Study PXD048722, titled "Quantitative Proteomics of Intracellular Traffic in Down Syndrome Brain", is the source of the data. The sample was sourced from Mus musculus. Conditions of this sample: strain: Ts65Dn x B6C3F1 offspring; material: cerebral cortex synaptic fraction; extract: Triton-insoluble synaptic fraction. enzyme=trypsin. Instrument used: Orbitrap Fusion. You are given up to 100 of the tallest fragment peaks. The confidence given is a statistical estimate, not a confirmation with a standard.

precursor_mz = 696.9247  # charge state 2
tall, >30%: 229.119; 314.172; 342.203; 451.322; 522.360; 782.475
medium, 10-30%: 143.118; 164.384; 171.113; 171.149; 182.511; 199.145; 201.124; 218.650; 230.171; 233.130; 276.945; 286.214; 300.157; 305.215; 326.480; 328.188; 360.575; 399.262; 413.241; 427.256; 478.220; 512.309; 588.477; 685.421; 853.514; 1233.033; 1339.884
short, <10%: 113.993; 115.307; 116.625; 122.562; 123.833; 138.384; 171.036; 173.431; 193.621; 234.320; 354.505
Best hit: VVDLLAPYAK[+304.2071] [0.99]
Modified residues: a TMTpro tag on K10
Molecular formula: C60[13C]7H110N12[15N]2O17
Monoisotopic mass: 1391.8349 Da
Mass error: -0.0 ppm
Matched intensity: 66%
Protein match: ATP synthase F(1) complex catalytic subunit beta, mitochondrial (Atp5f1b, P56480)
Position in protein: 189-198
Species: Mus musculus
Neutral mass: 1391.835 Da
Order taken from the database: none
What each peak is:
mz,ion
451.322,y1
522.360,y2
685.421,y3
782.475,y4
853.514,y5
199.145,b2
314.172,b3
427.256,b4
171.149,a2
399.262,a4
201.124,internal DL-CO
229.119,internal DL
328.188,internal VDL
342.203,internal DLL
413.241,internal DLLA
305.215,whole tag